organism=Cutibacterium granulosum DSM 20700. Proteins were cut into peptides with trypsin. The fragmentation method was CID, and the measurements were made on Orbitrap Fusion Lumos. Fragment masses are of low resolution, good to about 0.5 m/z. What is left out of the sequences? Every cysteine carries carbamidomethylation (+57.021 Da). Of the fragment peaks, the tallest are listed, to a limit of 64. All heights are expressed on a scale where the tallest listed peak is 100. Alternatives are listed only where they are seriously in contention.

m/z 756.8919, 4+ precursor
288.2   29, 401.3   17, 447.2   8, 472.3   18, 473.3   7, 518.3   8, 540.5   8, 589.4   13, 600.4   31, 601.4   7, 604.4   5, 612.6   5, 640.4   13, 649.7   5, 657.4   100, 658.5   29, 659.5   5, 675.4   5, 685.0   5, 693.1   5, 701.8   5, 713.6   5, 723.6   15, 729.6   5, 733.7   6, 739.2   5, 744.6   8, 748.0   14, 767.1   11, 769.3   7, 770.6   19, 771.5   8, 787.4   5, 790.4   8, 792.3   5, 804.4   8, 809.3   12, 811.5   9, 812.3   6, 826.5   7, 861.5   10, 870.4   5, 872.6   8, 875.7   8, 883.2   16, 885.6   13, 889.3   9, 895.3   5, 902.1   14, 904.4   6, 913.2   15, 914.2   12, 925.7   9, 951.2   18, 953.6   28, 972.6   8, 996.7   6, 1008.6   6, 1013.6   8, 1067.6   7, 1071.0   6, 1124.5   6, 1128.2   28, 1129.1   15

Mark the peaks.
288.2 = y2+ | 401.3 = y3+ | 472.3 = y4+ | 600.4 = y5+ | 657.4 = y6+ | 770.6 = y7+ | 885.6 = y8+ | 972.6 = y9+ | 790.4 = y14++ | 904.4 = y16++ | 723.6 = b13++ | 767.1 = b14++ | 889.3 = b16++ | 953.6 = b17++ | 1128.2 = b20++ | 809.3 = b22+++ | 913.2 = b25+++ | 951.2 = b26+++ | 640.4 = y6-NH3+ | 589.4 = b5-H2O+ | 473.3 = y4+ 13C | 601.4 = y5+ 13C | 658.5 = y6+ 13C | 771.5 = y7+ 13C

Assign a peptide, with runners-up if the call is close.
KIHVEQPAAQDDLSPFEFSDLGQALLR
Confidence: confident

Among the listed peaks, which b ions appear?
b13, b14, b16, b17, b20, b22, b25 and b26.

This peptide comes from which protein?
Amine oxidase (H641_05123, U1FBD3), residues 94 to 120.